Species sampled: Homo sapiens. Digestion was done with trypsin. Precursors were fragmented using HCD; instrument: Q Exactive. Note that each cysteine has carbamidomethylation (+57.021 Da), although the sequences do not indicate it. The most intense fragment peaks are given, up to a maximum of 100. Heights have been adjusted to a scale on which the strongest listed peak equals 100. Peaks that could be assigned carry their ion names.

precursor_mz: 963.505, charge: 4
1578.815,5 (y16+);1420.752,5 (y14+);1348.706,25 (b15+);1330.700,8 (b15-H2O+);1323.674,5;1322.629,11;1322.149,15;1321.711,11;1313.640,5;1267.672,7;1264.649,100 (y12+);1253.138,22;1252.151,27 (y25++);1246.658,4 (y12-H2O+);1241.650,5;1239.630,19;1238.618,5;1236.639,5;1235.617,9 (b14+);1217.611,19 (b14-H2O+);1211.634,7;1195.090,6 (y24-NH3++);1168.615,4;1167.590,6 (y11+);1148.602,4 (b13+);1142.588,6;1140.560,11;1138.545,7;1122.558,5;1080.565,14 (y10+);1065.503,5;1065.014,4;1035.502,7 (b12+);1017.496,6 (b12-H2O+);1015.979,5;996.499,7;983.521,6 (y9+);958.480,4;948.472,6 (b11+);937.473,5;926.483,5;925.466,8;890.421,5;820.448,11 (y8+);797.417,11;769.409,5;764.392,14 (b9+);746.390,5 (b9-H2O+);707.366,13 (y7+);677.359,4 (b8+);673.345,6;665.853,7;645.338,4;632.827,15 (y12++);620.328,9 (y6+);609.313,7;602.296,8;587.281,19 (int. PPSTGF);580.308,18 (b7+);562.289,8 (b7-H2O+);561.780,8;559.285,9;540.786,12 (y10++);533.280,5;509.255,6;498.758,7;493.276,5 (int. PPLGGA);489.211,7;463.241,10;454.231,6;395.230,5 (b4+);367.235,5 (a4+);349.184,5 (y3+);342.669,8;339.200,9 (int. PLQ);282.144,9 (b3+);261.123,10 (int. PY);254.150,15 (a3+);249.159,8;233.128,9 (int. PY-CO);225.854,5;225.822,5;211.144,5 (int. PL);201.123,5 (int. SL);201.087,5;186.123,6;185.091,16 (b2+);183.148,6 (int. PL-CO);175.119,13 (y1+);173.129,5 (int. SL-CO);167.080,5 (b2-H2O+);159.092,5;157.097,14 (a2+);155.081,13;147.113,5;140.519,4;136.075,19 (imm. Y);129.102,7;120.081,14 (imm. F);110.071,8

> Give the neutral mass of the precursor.
3849.991 Da [(m/z − 1.00728) × 4].

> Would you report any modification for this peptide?
Nope.

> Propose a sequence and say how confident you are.
#1 SPPLGGAPSPSSLSLPPSTGFPLQASGVPSPYLSSLASSR (prob. 90%)

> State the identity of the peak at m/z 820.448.
Peak at m/z 820.448, assigned y8+: the last 8 residues (LSSLASSR), charge 1+.